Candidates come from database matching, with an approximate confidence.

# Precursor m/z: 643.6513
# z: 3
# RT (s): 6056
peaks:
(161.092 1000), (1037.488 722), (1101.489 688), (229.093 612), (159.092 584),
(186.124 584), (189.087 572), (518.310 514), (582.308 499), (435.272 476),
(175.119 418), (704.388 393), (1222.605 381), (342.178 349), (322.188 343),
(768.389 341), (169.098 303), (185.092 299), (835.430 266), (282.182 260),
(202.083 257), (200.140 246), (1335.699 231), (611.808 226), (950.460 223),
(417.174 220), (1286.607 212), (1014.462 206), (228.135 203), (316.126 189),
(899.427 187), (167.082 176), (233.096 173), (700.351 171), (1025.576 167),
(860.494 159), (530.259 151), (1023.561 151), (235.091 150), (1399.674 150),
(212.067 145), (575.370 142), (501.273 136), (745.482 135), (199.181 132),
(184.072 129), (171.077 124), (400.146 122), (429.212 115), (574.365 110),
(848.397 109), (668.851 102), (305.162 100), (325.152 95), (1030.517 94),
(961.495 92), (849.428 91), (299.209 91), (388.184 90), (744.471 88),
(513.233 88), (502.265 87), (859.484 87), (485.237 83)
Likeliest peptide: TSNNIIK(+57.02)SDMWM(+15.99)IFR, 0.90
Mods: carbamidomethylation on K7 and oxidation on M12 | Precursor error: +1.9 ppm | Share of listed intensity explained: 73% | Backbone bonds with an ion: 12 of 14 | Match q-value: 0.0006 | Order taken from the database: T1-S2
Peak assignments: immonium W (159.092); a2 (161.092); b2-H2O (171.077); y1 (175.119); SN-H2O internal (184.072); b2 (189.087); NI-CO internal (200.140); SN internal (202.083); NI internal (228.135); NN internal (229.093); IK(+57.02) internal (299.209); y2-NH3 (305.162); SNN internal (316.126); y2 (322.188); NNI internal (342.178); K(+57.02)SD internal (388.184); b4-NH3 (400.146); b4 (417.174); SNNI internal (429.212); y3 (435.272); a5 (502.265); b5-NH3 (513.233); y4-CH4SO (518.310); b5 (530.259); y4 (582.308); y10++ (700.351); y5-CH4SO (704.388); y5 (768.389); y6-CH4SO (835.430); y6 (899.427); y7-CH4SO (950.460); y7 (1014.462); b9 (1030.517); y8-CH4SO (1037.488); y8 (1101.489); y9-CH4SO (1222.605); y9 (1286.607); y10-CH4SO (1335.699)

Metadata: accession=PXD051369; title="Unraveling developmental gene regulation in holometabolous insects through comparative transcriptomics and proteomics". The specimen is from Bombyx mori. Conditions of this sample: material: whole animal; time: egg, freshly laid (white); stage: egg. The peptides come from proteins digested with trypsin. Setup: Orbitrap Exploris 480, HCD.